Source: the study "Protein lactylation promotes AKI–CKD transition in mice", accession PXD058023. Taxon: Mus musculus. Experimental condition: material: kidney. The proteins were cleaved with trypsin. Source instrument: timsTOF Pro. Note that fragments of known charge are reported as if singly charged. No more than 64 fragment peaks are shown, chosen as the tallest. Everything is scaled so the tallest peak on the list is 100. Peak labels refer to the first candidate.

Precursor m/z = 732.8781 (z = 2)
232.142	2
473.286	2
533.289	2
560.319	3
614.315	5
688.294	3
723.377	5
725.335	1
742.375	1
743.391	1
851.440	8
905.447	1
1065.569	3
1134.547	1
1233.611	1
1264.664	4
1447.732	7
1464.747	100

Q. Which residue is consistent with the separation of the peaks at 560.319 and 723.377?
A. Delta = 163.058; match: tyrosine (Y) (residue mass 163.063).

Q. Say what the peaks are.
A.
- 1464.747: p
- 851.440: y8
- 723.377: y7
- 614.315: b5
- 1264.664: y11
- 1065.569: y9
- 560.319: y6
- 473.286: y5
- 232.142: y2
- 533.289: y9^2
- 1233.611: b11
- 742.375: b6
- 905.447: b7
- 1134.547: b10

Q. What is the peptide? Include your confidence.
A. AEAQK[hydroxyisobutyryl]QYSAAVGR
Confidence: 0.90

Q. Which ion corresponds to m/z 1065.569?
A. m/z 1065.569 is identified as y9, representing the last 9 residues (KQYSAAVGR), charge 1+.

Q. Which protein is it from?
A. Inter alpha-trypsin inhibitor, heavy chain 4 (Itih4, A6X935), residues 99 to 111.

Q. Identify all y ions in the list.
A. y2, y5, y6, y7, y8, y9 and y11.